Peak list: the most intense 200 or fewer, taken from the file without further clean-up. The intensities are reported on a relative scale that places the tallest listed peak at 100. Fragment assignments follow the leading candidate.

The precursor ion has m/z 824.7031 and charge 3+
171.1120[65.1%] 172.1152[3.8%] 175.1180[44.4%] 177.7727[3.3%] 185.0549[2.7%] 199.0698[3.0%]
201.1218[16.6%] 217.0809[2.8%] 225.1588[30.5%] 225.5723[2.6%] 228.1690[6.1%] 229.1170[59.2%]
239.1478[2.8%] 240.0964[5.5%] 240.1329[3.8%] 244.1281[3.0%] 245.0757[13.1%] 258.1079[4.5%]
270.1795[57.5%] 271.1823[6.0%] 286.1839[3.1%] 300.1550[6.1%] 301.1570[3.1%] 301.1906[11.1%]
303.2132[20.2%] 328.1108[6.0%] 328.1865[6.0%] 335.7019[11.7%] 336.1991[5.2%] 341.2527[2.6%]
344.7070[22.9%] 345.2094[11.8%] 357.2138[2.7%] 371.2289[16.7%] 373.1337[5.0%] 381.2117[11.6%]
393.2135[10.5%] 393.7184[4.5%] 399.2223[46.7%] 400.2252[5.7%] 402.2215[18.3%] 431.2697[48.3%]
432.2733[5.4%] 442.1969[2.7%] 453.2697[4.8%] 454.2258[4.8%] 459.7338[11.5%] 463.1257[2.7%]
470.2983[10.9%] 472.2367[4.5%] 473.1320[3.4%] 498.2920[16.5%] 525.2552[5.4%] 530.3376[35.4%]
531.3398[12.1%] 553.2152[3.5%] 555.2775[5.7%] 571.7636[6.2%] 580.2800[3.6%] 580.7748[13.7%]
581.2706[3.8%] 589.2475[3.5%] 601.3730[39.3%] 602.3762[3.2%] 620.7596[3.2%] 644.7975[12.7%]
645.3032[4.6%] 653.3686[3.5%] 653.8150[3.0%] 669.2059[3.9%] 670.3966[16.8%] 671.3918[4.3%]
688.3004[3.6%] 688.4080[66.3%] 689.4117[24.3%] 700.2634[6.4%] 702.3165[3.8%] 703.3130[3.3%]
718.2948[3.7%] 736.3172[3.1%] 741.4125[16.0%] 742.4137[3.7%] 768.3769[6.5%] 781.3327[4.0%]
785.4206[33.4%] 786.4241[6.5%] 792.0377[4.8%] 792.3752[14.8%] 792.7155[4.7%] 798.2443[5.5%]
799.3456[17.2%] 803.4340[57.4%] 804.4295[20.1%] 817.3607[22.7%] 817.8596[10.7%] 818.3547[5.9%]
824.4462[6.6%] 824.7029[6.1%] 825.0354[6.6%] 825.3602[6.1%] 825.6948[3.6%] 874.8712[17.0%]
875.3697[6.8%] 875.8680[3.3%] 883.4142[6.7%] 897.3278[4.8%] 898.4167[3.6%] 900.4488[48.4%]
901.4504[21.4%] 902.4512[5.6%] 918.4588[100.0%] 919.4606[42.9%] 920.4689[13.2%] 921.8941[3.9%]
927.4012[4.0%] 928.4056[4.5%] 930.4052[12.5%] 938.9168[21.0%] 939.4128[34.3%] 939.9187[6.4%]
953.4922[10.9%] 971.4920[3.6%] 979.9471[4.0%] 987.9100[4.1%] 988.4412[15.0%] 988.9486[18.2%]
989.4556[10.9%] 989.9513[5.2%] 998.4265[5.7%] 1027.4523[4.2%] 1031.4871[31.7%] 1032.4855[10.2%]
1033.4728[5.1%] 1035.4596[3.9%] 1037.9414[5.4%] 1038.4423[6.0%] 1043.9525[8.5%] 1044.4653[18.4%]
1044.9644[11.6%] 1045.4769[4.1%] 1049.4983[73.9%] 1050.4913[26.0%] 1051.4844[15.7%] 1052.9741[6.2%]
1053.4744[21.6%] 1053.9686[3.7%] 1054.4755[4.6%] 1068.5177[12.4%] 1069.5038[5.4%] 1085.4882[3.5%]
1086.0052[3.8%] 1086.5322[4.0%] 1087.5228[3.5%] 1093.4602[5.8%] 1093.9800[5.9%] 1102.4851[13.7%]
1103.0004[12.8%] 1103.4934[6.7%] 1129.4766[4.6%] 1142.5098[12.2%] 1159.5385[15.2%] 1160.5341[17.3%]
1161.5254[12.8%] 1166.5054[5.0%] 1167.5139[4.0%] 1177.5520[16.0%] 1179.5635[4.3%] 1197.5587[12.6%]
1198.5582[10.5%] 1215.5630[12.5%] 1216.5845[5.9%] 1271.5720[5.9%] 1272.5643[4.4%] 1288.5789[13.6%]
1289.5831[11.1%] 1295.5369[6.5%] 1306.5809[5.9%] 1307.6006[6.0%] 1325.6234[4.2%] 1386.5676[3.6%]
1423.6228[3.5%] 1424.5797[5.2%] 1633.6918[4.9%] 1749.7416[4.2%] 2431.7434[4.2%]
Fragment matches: 175.1180 is y1 +R, 303.2132 is y2 +K, 431.2697 is y3 +Q, 530.3376 is y4 +V, 601.3730 is y5 +A, 301.1906 is y5(2+), 688.4080 is y6 +S, 344.7070 is y6(2+), 803.4340 is y7 +D, 402.2215 is y7(2+), 918.4588 is y8 +D, 459.7338 is y8(2+), 1049.4983 is y9 +M, 525.2552 is y9(2+), 1177.5520 is y10 +Q, 987.9100 is y16(2+), 171.1120 is b2 +GL, 270.1795 is b3 +V, 399.2223 is b4 +E, 498.2920 is b5 +V, 741.4125 is b7 +KD, 1166.5054 is b10 +T(+79.97)ED, 1295.5369 is b11 +E, 286.1839 is y2-NH3, 670.3966 is y6-H2O, 335.7019 is y6-H2O(2+), 336.1991 is y6-NH3(2+), 785.4206 is y7-H2O, 393.2135 is y7-H2O(2+), 900.4488 is y8-H2O, 1031.4871 is y9-H2O, 1159.5385 is y10-H2O, 1160.5341 is y10-NH3, 580.2800 is y10-H2O(2+), 580.7748 is y10-NH3(2+), 1288.5789 is y11-H2O, 644.7975 is y11-H2O(2+), 702.3165 is y12-H2O(2+), 1633.6918 is y14-H3PO4, 817.3607 is y14-H3PO4(2+), 874.8712 is y15-H3PO4(2+), 938.9168 is y16-H3PO4(2+), 988.4412 is y17-H3PO4(2+), 1052.9741 is y18-H3PO4(2+), 1093.4602 is y18-NH3(2+), 381.2117 is b4-H2O, 953.4922 is b9-H3PO4, 1068.5177 is b10-H3PO4, 1197.5587 is b11-H3PO4, 1325.6234 is b12-H3PO4, 371.2289 is a4, 470.2983 is a5, 792.0377 is precursor-H3PO4(3+), 824.7029 is precursor(3+), 201.1218 is int(VE-CO), 217.0809 is int(ED-CO), 228.1690 is int(VK), 229.1170 is int(VE), 240.0964 is int(EQ-H2O), 244.1281 is int(KD), 245.0757 is int(ED), 258.1079 is int(EQ), 328.1865 is int(VEV), 357.2138 is int(EVK), 373.1337 is int(DEQ), 472.2367 is int(EVKD), 172.1152 is b2 iso1, 271.1823 is b3 iso1, 345.2094 is y6(2+) iso1, 393.7184 is y7-H2O(2+) iso1, 400.2252 is b4 iso1, 432.2733 is y3 iso1, 531.3398 is y4 iso1, 581.2706 is y10-NH3(2+) iso1, 602.3762 is y5 iso1, 645.3032 is y11-H2O(2+) iso1, 671.3918 is y6-H2O iso1, 689.4117 is y6 iso1, 742.4137 is b7 iso1, 786.4241 is y7-H2O iso1, 804.4295 is y7 iso1, 817.8596 is y14-H3PO4(2+) iso1, 818.3547 is y14-H3PO4(2+) iso2, 825.0354 is precursor(3+) iso1, 825.3602 is precursor(3+) iso2, 825.6948 is precursor(3+) iso3, 875.3697 is y15-H3PO4(2+) iso1, 875.8680 is y15-H3PO4(2+) iso2, 901.4504 is y8-H2O iso1, 902.4512 is y8-H2O iso2, 919.4606 is y8 iso1, 920.4689 is y8 iso2, 939.4128 is y16-H3PO4(2+) iso1, 939.9187 is y16-H3PO4(2+) iso2, 988.9486 is y17-H3PO4(2+) iso1, 989.4556 is y17-H3PO4(2+) iso2, 989.9513 is y17-H3PO4(2+) iso3, 1032.4855 is y9-H2O iso1, 1033.4728 is y9-H2O iso2, 1050.4913 is y9 iso1, 1051.4844 is y9 iso2, 1069.5038 is b10-H3PO4 iso1, 1093.9800 is y18-NH3(2+) iso1, 1161.5254 is y10-NH3 iso1, 1167.5139 is b10 iso1, 1198.5582 is b11-H3PO4 iso1, 1289.5831 is y11-H2O iso1
Sequence: GLVEVKDT(+79.97)EDEQMDDSAVQKR
Match confidence: confident
Could also be: none close
Precursor error: -0.5 ppm | Matched intensity: 79% | Bonds covered: 16 of 20 | Neutral mass: 2471.087 Da | Order taken from the database: G1-L2, K6-D7, T8-D10

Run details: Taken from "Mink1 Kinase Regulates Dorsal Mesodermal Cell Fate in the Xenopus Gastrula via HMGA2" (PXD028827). The sample under study is from Xenopus tropicalis. The experiment used LTQ Orbitrap Elite as its mass spectrometer.